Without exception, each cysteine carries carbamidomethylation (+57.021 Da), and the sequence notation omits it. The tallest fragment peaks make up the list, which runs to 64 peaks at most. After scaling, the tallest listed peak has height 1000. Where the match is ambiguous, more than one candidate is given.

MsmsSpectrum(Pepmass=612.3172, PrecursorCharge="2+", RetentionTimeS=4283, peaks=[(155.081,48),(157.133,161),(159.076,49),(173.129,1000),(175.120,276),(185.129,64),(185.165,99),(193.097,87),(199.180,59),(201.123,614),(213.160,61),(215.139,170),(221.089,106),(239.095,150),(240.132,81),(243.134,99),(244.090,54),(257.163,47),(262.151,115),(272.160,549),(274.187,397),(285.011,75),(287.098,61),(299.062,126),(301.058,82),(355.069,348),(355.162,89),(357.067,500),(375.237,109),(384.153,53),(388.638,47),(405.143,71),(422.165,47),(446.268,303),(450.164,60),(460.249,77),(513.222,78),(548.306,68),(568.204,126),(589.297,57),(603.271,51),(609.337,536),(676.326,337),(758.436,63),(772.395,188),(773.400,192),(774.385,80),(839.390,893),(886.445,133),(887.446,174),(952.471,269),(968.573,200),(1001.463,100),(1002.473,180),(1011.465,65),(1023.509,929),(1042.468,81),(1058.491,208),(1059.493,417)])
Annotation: 175.120 is y1 +R; 274.187 is y2 +V; 460.249 is y4 +AD; 589.297 is y5 +E; 676.326 is y6 +S; 839.390 is y7 +Y; 952.471 is y8 +I; 1023.509 is y9 +A; 201.123 is b2 +TV; 272.160 is b3 +A; 548.306 is b5 +IY; 257.163 is y2-NH3; 173.129 is a2; 157.133 is AI-CO internal; 185.129 is AI internal
Best hit: TVAIYSEADVR - almost certain, 99%
Modified residues: none; Precursor error: +0.4 ppm; Explained intensity: 49%; Bond coverage: 8 of 10; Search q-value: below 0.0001; Protein: Biotin carboxylase (accC2, O67449); Location: 28-38; Precursor neutral mass: 1222.620 Da; Residues whose order the peaks leave open: T1-V2, A8-D9
Probably co-isolated: YGDNYYALSR [z=2] - 262.151 is y2; 375.237 is y3; 450.164 is b4; 609.337 is y5; 772.395 is y6; 886.445 is y7; 1001.463 is y8; 1058.491 is y9

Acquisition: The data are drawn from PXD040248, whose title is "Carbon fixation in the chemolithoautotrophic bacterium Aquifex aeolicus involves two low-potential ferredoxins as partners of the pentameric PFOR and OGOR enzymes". The sample comes from Aquifex aeolicus. The sample: strain: VF5; material: cells; medium: SME mineral medium with thiosulfate under H2/CO2; time: late exponential phase; extract: total protein extract (5% SDS), S-Trap digestion. The digestion used trypsin. Fragmentation: HCD; instrument: Q Exactive.